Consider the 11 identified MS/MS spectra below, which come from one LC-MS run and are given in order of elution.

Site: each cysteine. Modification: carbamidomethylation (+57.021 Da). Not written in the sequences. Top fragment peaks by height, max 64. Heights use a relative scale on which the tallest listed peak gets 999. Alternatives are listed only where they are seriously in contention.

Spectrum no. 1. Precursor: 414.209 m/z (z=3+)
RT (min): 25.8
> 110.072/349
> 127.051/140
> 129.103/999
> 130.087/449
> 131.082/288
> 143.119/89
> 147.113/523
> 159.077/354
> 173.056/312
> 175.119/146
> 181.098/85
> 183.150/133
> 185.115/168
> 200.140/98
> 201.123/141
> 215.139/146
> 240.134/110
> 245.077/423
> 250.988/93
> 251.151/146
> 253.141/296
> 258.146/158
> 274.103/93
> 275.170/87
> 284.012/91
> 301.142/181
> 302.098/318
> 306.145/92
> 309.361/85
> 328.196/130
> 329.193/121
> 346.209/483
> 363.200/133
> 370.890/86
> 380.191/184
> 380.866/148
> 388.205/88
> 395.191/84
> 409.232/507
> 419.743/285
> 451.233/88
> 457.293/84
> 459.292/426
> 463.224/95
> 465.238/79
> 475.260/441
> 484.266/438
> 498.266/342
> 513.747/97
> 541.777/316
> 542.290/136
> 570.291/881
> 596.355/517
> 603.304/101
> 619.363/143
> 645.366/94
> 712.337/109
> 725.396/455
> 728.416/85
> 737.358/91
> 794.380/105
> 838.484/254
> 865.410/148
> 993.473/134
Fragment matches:
147.113  y1
275.170  y2
346.209  y3
459.292  y4
596.355  y5
725.396  y6
363.200  y6²⁺
838.484  y7
419.743  y7²⁺
484.266  y8²⁺
541.777  y9²⁺
570.291  y10²⁺
159.077  b2
274.103  b3
129.103  y1-H2O
130.087  y1-NH3
258.146  y2-NH3
328.196  y3-H2O
475.260  y8-H2O²⁺
131.082  a2
173.056  GD internal
245.077  DE internal
251.151  HI internal
302.098  GDE internal
380.191  LEH internal
451.233  EHIA internal
110.072  imm. H
Peptide call: TGDELEHIAQK, probability 0.99
PTMs: none
Formula: C52H85N15O20
Order not fixed by the main ion series: none

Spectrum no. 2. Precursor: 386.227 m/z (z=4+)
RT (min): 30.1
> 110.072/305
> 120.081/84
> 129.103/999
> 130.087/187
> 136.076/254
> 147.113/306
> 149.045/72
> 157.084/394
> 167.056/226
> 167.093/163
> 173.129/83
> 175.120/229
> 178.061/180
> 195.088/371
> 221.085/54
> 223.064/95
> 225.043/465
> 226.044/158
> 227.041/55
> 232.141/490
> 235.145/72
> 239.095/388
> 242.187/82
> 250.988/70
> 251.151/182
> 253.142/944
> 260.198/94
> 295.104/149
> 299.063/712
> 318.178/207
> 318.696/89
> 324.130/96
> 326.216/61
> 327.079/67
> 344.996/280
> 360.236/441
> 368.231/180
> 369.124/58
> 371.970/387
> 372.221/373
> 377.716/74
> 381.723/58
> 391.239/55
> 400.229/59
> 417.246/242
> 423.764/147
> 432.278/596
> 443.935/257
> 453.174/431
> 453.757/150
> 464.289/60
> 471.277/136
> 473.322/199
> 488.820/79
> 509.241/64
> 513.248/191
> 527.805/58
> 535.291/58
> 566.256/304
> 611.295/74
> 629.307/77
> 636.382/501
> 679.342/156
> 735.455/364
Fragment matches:
175.120  y1
232.141  y2
360.236  y3
473.322  y4
636.382  y5
318.696  y5²⁺
735.455  y6
368.231  y6²⁺
432.278  y7²⁺
488.820  y8²⁺
326.216  y8³⁺
371.970  y12⁴⁺
195.088  b2
324.130  b3
453.174  b4
566.256  b5
679.342  b6
453.757  b8²⁺
535.291  b9²⁺
423.764  y7-NH3²⁺
167.093  a2
381.723  p-H2O⁴⁺
110.072  imm. H
136.076  imm. Y
372.221  y12⁴⁺ iso1
Peptide call: GHEEIIKVYLKGR, probability 0.99
PTMs: none
Formula: C70H116N20O19
Order not fixed by the main ion series: none

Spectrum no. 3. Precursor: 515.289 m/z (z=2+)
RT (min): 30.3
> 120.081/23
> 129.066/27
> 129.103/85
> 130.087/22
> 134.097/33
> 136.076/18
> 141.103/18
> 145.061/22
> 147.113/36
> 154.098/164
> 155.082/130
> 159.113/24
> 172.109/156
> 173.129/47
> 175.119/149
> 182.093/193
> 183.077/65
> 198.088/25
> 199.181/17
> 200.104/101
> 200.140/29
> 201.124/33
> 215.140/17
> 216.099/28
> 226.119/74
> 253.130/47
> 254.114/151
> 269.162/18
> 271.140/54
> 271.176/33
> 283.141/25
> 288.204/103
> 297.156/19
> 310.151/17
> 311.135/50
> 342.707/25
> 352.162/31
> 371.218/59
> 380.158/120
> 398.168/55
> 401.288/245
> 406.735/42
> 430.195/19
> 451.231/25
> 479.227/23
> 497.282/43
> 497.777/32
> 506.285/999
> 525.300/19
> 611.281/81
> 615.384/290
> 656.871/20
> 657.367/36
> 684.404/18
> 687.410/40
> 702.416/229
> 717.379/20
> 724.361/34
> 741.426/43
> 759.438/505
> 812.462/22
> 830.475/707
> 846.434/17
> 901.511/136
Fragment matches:
175.119  y1
288.204  y2
401.288  y3
615.384  y5
702.416  y6
759.438  y7
830.475  y8
901.511  y9
200.104  b2
271.140  b3
271.176  y2-NH3
684.404  y6-H2O
342.707  y6-H2O²⁺
741.426  y7-H2O
371.218  y7-H2O²⁺
812.462  y8-H2O
406.735  y8-H2O²⁺
182.093  b2-H2O
183.077  b2-NH3
253.130  b3-H2O
254.114  b3-NH3
310.151  b4-H2O
311.135  b4-NH3
398.168  b5-NH3
611.281  b7-H2O
724.361  b8-H2O
172.109  a2
506.285  p-H2O²⁺
129.066  AG internal
145.061  GS internal
198.088  AGS-H2O internal
216.099  AGS internal
Peptide call: QAAGSVDILR, probability 0.99
PTMs: none
Formula: C43H76N14O15
Order not fixed by the main ion series: V6-D7

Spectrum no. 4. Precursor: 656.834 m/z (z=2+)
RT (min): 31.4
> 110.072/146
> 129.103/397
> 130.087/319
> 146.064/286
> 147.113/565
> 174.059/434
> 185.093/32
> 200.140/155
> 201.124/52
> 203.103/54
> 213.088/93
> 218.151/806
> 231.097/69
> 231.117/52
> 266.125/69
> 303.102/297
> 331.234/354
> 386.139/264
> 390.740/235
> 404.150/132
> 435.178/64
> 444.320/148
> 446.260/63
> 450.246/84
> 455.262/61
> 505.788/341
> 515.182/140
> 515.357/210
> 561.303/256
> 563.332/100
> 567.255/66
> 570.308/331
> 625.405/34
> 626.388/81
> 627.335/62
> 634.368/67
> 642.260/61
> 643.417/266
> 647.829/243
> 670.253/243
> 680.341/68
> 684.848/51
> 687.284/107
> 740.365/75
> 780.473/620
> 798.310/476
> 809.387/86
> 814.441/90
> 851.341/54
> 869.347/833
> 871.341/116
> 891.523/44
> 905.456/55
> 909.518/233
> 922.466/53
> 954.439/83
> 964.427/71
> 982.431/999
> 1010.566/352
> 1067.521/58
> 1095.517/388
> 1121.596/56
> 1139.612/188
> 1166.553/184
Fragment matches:
147.113  y1
218.151  y2
331.234  y3
444.320  y4
515.357  y5
643.417  y6
780.473  y7
390.740  y7²⁺
909.518  y8
455.262  y8²⁺
1010.566  y9
505.788  y9²⁺
1139.612  y10
570.308  y10²⁺
174.059  b1
303.102  b2
404.150  b3
670.253  b5
798.310  b6
869.347  b7
435.178  b7²⁺
982.431  b8
1095.517  b9
1166.553  b10
129.103  y1-H2O
130.087  y1-NH3
200.140  y2-H2O
201.124  y2-NH3
626.388  y6-NH3
446.260  y8-H2O²⁺
1121.596  y10-H2O
561.303  y10-H2O²⁺
386.139  b3-H2O
515.182  b4-H2O
851.341  b7-H2O
964.427  b8-H2O
146.064  a1
642.260  a5
954.439  a8
1067.521  a9
647.829  p-H2O²⁺
203.103  ET-CO internal
213.088  ET-H2O internal
231.097  ET internal
266.125  HQ internal
450.246  HQAL internal
110.072  imm. H
Peptide call: [Acetyl]-METEHQALLAK, probability 0.99
PTMs: acetylation on the N-terminus
Formula: C56H93N15O19S
Order not fixed by the main ion series: none

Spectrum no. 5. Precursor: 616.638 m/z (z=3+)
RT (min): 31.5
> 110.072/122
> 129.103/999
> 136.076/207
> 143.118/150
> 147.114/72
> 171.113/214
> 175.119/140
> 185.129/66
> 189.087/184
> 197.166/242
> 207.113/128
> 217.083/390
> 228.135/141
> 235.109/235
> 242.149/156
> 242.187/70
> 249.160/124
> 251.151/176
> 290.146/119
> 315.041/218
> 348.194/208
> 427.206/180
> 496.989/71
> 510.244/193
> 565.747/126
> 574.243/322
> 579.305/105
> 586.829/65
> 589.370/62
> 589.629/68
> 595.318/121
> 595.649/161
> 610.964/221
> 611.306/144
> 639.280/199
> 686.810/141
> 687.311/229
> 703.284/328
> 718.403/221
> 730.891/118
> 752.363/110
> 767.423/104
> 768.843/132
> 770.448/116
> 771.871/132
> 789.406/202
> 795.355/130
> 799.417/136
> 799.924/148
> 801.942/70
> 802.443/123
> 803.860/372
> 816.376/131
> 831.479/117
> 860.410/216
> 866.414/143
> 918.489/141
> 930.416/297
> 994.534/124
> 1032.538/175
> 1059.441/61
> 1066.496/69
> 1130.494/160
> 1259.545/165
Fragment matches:
175.119  y1
290.146  y2
427.206  y3
574.243  y4
703.284  y5
816.376  y6
930.416  y7
1059.441  y8
1130.494  y9
565.747  y9²⁺
1259.545  y10
686.810  y11²⁺
803.860  y13²⁺
860.410  y14²⁺
242.187  b2
589.370  b5
718.403  b6
918.489  b8
1032.538  b9
510.244  y4-CH4SO
866.414  y7-CH4SO
1066.496  y9-CH4SO
795.355  y13-NH3²⁺
610.964  p-NH3³⁺
348.194  IAY internal
110.072  imm. H
136.076  imm. Y
687.311  y11²⁺ iso1
Peptide call: KIAYLEAENLEM[Oxidation]HDR, probability 0.99
PTMs: oxidation on M12
Formula: C79H126N22O27S
Order not fixed by the main ion series: A3-Y4

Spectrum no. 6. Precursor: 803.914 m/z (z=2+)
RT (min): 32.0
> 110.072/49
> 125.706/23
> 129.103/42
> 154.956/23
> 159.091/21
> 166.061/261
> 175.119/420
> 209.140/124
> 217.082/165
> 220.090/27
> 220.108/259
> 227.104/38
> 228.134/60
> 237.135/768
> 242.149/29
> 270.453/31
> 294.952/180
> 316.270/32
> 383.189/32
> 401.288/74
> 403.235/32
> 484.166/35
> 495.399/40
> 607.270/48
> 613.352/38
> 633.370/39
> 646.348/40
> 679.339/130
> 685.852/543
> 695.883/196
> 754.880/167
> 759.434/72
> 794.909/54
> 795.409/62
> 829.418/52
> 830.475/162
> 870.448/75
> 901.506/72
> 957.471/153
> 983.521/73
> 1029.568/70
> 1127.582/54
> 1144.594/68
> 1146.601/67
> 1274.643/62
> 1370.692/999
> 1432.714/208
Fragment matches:
175.119  y1
401.288  y3
759.434  y7
830.475  y8
901.506  y9
1029.568  y10
1144.594  y11
1370.692  y13
685.852  y13²⁺
237.135  b2
1432.714  b14
1127.582  y11-NH3
209.140  a2
794.909  p-H2O²⁺
795.409  p-NH3²⁺
227.104  PE internal
110.072  imm. H
Peptide call: VHPEDQAAGSVDILR, probability 0.99
PTMs: none
Formula: C68H111N21O24
Order not fixed by the main ion series: V1-H2, P3-E4, G9-D12

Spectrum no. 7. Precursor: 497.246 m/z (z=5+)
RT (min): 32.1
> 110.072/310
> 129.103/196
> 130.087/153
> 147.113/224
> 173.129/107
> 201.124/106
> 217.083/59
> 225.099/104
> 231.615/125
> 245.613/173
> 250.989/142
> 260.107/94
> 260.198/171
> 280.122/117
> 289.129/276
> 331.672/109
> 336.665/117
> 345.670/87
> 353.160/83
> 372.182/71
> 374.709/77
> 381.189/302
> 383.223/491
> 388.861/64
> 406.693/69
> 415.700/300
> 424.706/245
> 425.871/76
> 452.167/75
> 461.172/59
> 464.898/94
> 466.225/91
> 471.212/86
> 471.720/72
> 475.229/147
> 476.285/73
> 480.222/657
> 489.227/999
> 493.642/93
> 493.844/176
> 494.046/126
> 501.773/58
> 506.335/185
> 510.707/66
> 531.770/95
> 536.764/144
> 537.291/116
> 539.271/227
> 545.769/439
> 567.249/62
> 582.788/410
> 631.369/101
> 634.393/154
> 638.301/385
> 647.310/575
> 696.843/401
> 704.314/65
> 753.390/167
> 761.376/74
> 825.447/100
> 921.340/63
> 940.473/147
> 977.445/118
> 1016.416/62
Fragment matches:
147.113  y1
260.198  y2
631.369  y5
825.447  y7
940.473  y8
539.271  y9²⁺
582.788  y10²⁺
388.861  y10³⁺
647.310  y11²⁺
696.843  y12²⁺
464.898  y12³⁺
753.390  y13²⁺
225.099  b2
353.160  b4
245.613  b5²⁺
289.129  b6²⁺
345.670  b7²⁺
761.376  b8
381.189  b8²⁺
424.706  b9²⁺
977.445  b10
489.227  b10²⁺
545.769  b11²⁺
129.103  y1-H2O
130.087  y1-NH3
638.301  y11-H2O²⁺
280.122  b6-H2O²⁺
336.665  b7-H2O²⁺
372.182  b8-H2O²⁺
415.700  b9-H2O²⁺
480.222  b10-H2O²⁺
536.764  b11-H2O²⁺
493.642  p-H2O⁵⁺
493.844  p-NH3⁵⁺
173.129  SL-CO internal
201.124  SL internal
217.083  SE internal
110.072  imm. H
494.046  p-NH3⁵⁺ iso1
Peptide call: HSAGHSLASELVESHDGHEEIIK, probability 0.99
PTMs: none
Formula: C105H164N32O38
Order not fixed by the main ion series: H1-S2, A3-G4, G17-H18, E19-I21

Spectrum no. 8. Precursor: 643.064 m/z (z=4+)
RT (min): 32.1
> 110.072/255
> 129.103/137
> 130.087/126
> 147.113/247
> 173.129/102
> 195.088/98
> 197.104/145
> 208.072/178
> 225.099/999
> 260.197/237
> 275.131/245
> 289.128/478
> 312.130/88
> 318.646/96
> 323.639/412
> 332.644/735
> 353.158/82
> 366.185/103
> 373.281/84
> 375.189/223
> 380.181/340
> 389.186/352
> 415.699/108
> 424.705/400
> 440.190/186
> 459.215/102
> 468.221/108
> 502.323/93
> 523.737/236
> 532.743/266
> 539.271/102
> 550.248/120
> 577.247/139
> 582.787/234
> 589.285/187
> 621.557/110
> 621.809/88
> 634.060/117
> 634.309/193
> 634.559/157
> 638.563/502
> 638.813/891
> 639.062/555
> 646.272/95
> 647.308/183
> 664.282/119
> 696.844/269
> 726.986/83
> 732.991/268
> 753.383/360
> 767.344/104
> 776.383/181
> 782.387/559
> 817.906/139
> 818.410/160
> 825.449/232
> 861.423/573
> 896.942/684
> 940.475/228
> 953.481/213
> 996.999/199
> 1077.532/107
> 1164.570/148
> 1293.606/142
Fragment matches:
147.113  y1
260.197  y2
373.281  y3
502.323  y4
825.449  y7
940.475  y8
1077.532  y9
539.271  y9²⁺
1164.570  y10
582.787  y10²⁺
1293.606  y11
647.308  y11²⁺
696.844  y12²⁺
753.383  y13²⁺
817.906  y14²⁺
861.423  y15²⁺
896.942  y16²⁺
953.481  y17²⁺
996.999  y18²⁺
782.387  y22³⁺
225.099  b2
312.130  b3
440.190  b5
577.247  b6
289.128  b6²⁺
664.282  b7
332.644  b7²⁺
389.186  b8²⁺
424.705  b9²⁺
468.221  b10²⁺
532.743  b11²⁺
589.285  b12²⁺
638.813  b13²⁺
732.991  b21³⁺
129.103  y1-H2O
130.087  y1-NH3
646.272  b7-H2O
323.639  b7-H2O²⁺
380.181  b8-H2O²⁺
415.699  b9-H2O²⁺
459.215  b10-H2O²⁺
523.737  b11-H2O²⁺
197.104  a2
638.563  p-H2O⁴⁺
195.088  GH internal
353.158  HSAG internal
110.072  imm. H
818.410  y14²⁺ iso1
Peptide call: SHSAGHSLASELVESHDGHEEIIK, probability 0.99
PTMs: none
Formula: C108H169N33O40
Order not fixed by the main ion series: S1-H2, A4-G5, G18-E20

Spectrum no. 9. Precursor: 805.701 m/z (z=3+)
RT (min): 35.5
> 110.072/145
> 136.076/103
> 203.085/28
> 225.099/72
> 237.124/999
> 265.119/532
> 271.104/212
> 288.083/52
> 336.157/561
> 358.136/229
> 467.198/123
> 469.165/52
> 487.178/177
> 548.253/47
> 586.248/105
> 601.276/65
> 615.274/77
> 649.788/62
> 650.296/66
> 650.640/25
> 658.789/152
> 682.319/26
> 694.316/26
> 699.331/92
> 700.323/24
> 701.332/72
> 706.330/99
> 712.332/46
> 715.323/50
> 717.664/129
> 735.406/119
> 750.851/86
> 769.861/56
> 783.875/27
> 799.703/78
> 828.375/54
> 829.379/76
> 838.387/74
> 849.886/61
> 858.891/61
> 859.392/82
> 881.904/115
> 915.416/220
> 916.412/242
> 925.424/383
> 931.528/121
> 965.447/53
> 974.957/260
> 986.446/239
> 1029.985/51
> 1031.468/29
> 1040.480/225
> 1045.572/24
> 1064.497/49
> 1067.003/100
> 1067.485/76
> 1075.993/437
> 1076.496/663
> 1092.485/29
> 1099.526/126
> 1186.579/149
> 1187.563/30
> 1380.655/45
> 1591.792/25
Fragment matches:
271.104  y2
358.136  y3
487.178  y4
586.248  y5
699.331  y6
828.375  y7
915.416  y8
986.446  y9
1099.526  y10
1380.655  y13
769.861  y15²⁺
838.387  y16²⁺
881.904  y17²⁺
925.424  y18²⁺
974.957  y19²⁺
1040.480  y20²⁺
1075.993  y21²⁺
717.664  y21³⁺
265.119  b2
336.157  b3
467.198  b4
1092.485  b11
615.274  b12²⁺
658.789  b13²⁺
715.323  b14²⁺
750.851  b15²⁺
858.891  b17²⁺
469.165  y4-H2O
829.379  y16-H2O²⁺
916.412  y18-H2O²⁺
1031.468  y20-H2O²⁺
1067.003  y21-H2O²⁺
548.253  b5-H2O
649.788  b13-H2O²⁺
706.330  b14-H2O²⁺
849.886  b17-H2O²⁺
237.124  a2
799.703  p-H2O³⁺
203.085  AM internal
225.099  SH internal
110.072  imm. H
136.076  imm. Y
859.392  b17²⁺ iso1
1076.496  y21²⁺ iso1
Peptide call: TYAMVSSHSAGHSLASELVESHD, probability 0.99
PTMs: none
Formula: C101H155N29O38S
Order not fixed by the main ion series: T1-Y2, S9-A10, H22-D23

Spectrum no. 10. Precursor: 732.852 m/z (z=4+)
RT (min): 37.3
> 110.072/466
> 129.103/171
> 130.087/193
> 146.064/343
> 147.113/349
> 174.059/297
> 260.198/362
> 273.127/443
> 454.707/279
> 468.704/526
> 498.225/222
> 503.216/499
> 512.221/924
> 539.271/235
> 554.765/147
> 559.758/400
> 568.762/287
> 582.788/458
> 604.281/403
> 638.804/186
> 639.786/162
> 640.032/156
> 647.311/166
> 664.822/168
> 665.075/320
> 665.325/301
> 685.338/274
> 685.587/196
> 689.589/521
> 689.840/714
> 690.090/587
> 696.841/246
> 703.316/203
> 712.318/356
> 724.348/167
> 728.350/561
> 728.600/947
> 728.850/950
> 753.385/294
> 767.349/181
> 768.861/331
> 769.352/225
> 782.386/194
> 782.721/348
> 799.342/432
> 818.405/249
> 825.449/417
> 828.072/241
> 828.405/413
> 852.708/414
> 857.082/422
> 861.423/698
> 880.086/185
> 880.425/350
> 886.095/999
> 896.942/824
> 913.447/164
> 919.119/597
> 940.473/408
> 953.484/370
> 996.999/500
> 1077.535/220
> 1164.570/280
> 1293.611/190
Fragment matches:
147.113  y1
260.198  y2
825.449  y7
940.473  y8
1077.535  y9
539.271  y9²⁺
1164.570  y10
582.788  y10²⁺
1293.611  y11
647.311  y11²⁺
696.841  y12²⁺
753.385  y13²⁺
861.423  y15²⁺
896.942  y16²⁺
953.484  y17²⁺
996.999  y18²⁺
782.386  y22³⁺
828.072  y23³⁺
857.082  y24³⁺
886.095  y25³⁺
664.822  y25⁴⁺
919.119  y26³⁺
689.589  y26⁴⁺
174.059  b1
273.127  b2
799.342  b8
468.704  b9²⁺
512.221  b10²⁺
568.762  b11²⁺
604.281  b12²⁺
712.318  b14²⁺
768.861  b15²⁺
852.708  b24³⁺
129.103  y1-H2O
130.087  y1-NH3
503.216  b10-H2O²⁺
559.758  b11-H2O²⁺
703.316  b14-H2O²⁺
146.064  a1
728.350  p-H2O⁴⁺
728.600  p-NH3⁴⁺
110.072  imm. H
665.075  y25⁴⁺ iso1
665.325  y25⁴⁺ iso2
689.840  y26⁴⁺ iso1
690.090  y26⁴⁺ iso2
728.850  p-NH3⁴⁺ iso1
782.721  y22³⁺ iso1
828.405  y23³⁺ iso1
Peptide call: [Acetyl]-MVSSHSAGHSLASELVESHDGHEEIIK, probability 0.99
PTMs: acetylation on the N-terminus
Formula: C123H194N36O45S
Order not fixed by the main ion series: S6-G8, S13-E14, G21-E24

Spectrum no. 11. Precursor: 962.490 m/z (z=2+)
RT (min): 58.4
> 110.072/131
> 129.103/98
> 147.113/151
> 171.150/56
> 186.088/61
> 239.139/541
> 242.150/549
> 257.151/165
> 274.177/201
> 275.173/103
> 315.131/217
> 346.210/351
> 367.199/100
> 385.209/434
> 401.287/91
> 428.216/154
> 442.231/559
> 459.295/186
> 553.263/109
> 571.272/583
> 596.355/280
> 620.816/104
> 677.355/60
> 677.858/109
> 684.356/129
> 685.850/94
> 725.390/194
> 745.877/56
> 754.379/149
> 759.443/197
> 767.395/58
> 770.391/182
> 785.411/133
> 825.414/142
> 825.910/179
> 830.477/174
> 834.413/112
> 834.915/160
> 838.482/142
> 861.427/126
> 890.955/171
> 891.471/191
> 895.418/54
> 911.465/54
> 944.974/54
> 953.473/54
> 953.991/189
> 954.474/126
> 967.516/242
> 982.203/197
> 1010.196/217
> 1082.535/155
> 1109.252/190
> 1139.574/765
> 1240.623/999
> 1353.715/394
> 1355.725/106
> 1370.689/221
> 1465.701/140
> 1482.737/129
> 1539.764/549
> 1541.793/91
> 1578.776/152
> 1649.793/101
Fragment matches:
147.113  y1
275.173  y2
346.210  y3
459.295  y4
596.355  y5
725.390  y6
838.482  y7
967.516  y8
1082.535  y9
1139.574  y10
1240.623  y11
620.816  y11²⁺
1353.715  y12
677.355  y12²⁺
1482.737  y13
1539.764  y14
770.391  y14²⁺
834.413  y15²⁺
890.955  y16²⁺
257.151  b2
385.209  b3
442.231  b4
571.272  b5
684.356  b6
785.411  b7
1465.701  b13
1578.776  b14
1649.793  b15
825.414  b15²⁺
129.103  y1-H2O
825.910  y15-NH3²⁺
239.139  b2-H2O
367.199  b3-H2O
553.263  b5-H2O
767.395  b7-H2O
953.473  p-H2O²⁺
953.991  p-NH3²⁺
186.088  QG internal
242.150  LQ internal
315.131  QGE internal
428.216  LQGE internal
110.072  imm. H
834.915  y15²⁺ iso1
Peptide call: [Acetyl]-TLQGELTGDELEHIAQK, probability 0.99
PTMs: acetylation on the N-terminus
Formula: C82H134N22O31
Order not fixed by the main ion series: none

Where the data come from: The biological material was derived from Homo sapiens. Dissociation method: HCD.